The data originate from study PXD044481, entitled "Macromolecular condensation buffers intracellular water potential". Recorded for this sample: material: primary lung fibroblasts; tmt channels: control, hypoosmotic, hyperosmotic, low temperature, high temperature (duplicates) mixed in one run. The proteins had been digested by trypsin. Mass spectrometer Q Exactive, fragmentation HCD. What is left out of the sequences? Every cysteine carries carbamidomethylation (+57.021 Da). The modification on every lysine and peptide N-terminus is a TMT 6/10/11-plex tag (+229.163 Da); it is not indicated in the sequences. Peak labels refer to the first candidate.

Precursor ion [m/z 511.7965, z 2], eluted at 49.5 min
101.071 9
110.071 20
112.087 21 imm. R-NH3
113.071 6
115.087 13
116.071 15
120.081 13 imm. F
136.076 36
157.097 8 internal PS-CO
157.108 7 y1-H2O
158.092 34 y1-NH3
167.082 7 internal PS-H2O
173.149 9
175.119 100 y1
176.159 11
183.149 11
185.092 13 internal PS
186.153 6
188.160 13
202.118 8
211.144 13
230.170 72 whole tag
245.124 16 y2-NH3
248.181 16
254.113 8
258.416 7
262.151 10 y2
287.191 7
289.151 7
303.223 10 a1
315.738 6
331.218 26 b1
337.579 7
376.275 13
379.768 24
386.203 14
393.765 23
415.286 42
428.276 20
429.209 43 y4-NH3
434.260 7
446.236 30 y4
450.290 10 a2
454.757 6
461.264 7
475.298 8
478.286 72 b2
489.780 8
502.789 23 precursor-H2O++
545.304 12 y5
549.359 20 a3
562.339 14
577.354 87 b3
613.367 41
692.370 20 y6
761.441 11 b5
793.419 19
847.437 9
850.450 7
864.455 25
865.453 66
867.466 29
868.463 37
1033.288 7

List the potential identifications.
{"TFVPSSR": 0.95}

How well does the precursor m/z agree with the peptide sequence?
Calculation gives m/z 511.7952, hence an error of +2.5 ppm.

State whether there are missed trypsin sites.
No missed sites.

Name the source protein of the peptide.
Neutrophil gelatinase-associated lipocalin (Lcn2, P11672), residues 104 to 110; number of other genes with the same peptide: 1.

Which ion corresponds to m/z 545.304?
m/z 545.304: y5, the last 5 residues (VPSSR), charge 1+.